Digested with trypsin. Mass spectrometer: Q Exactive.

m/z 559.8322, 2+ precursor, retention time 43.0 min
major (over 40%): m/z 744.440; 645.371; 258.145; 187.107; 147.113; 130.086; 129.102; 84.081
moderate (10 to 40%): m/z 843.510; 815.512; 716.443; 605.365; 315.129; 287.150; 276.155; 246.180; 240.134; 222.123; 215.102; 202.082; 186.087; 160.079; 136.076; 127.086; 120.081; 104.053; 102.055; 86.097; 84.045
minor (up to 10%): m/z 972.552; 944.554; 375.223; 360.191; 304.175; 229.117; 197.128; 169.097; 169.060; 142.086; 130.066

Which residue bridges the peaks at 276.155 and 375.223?
A difference of 99.068 is observed; it matches valine (V), residue mass 99.068.

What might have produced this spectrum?
FRLVEVVEK
How sure: 99%

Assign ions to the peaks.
{"E-H2O immonium": 84.045, "K-NH3 immonium": 84.081, "L/I immonium": 86.097, "E immonium": 102.055, "F immonium": 120.081, "y1-H2O": 129.102, "y1-NH3": 130.086, "y1": 147.113, "y2-H2O": 258.145, "y2": 276.155, "b2-NH3": 287.150, "b2": 304.175, "y3": 375.223, "b5": 645.371, "a6": 716.443, "b6": 744.440, "a7": 815.512, "b7": 843.510, "a8": 944.554, "b8": 972.552}

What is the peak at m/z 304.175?
The peak at m/z 304.175 belongs to b2, i.e. the first 2 residues (FR), charge 1+.